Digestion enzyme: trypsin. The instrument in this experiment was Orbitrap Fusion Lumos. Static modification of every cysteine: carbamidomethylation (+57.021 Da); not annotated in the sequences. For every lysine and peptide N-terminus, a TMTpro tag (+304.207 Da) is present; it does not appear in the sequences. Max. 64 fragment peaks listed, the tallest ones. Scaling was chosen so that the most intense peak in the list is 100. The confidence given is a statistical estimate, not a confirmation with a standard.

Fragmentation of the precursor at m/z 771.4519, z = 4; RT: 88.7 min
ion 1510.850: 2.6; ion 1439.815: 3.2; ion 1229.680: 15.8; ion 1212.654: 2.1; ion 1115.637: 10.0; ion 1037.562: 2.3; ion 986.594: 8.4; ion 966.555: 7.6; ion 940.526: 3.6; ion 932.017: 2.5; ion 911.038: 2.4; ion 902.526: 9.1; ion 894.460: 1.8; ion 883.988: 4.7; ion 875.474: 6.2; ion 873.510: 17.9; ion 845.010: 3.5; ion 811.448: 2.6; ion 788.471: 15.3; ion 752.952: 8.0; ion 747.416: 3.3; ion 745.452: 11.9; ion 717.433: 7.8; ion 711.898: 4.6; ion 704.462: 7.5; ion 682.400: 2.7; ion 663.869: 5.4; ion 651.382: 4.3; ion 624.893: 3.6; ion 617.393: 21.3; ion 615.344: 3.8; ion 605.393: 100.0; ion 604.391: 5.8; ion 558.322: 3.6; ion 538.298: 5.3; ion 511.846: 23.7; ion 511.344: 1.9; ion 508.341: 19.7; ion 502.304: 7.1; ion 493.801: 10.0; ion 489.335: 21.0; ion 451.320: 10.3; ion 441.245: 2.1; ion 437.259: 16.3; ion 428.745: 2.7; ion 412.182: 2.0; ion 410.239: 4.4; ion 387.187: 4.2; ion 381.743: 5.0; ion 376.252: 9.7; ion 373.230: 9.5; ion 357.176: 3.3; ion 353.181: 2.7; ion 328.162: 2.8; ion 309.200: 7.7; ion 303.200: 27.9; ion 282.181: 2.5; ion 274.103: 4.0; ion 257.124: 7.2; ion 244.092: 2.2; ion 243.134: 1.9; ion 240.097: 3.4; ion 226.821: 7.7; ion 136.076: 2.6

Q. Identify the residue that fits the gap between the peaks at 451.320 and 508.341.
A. Observed difference: 57.021. Matching residue: glycine (G). Residue mass: 57.021.

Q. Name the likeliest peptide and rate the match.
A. AIQQQIENPLAQQILSGELVPGK
Certainty: high, 99%

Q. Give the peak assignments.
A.
| m/z | ion |
|---|---|
| 451.32 | y1 |
| 508.34 | y2 |
| 605.39 | y3 |
| 303.20 | y3 2+ |
| 704.46 | y4 |
| 502.30 | y7 2+ |
| 376.25 | b1 |
| 489.34 | b2 |
| 617.39 | b3 |
| 745.45 | b4 |
| 873.51 | b5 |
| 986.59 | b6 |
| 1115.64 | b7 |
| 1229.68 | b8 |
| 1439.82 | b10 |
| 1510.85 | b11 |
| 1212.65 | b8-NH3 |
| 243.13 | internal IE |
| 244.09 | internal EN |
| 257.12 | internal QQ |
| 274.10 | internal SGE |
| 282.18 | internal PLA |
| 328.16 | internal AQQ |
| 357.18 | internal IEN |
| 387.19 | internal LSGE |
| 410.24 | internal PLAQ |
| 441.25 | internal LAQQ |
| 538.30 | internal PLAQQ |
| 651.38 | internal PLAQQI |